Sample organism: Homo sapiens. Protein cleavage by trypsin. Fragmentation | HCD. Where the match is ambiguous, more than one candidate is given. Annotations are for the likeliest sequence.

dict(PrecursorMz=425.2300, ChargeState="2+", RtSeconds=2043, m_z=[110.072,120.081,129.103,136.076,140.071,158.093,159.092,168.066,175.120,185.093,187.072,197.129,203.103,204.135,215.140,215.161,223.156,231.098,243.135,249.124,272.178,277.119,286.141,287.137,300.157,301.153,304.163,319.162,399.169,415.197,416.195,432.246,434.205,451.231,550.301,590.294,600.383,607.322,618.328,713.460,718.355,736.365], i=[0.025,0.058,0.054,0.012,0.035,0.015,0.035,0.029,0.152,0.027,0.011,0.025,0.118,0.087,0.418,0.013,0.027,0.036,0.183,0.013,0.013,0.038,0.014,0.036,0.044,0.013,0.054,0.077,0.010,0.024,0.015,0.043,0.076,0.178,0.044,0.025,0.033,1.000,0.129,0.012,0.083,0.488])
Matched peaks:
m/z 175.120: y1 +R
m/z 304.163: y2 +E
m/z 451.231: y3 +F
m/z 550.301: y4 +V
m/z 607.322: y5 +G
m/z 736.365: y6 +E
m/z 243.135: b2 +IE
m/z 300.157: b3 +G
m/z 158.093: y1-NH3
m/z 287.137: y2-NH3
m/z 434.205: y3-NH3
m/z 590.294: y5-NH3
m/z 718.355: y6-H2O
m/z 215.140: a2
m/z 187.072: internal-EG
m/z 249.124: internal-FE-CO
m/z 277.119: internal-FE
m/z 286.141: internal-EGV
m/z 120.081: imm F
Possible peptides:
#1 IEGVFER: almost certain, 99%
Mods: none; Formula: C38H60N10O12; Share of listed intensity explained: 77%; Bonds covered: 6 of 6; Measured neutral mass: 848.445 Da; Order not shown by the fragments: none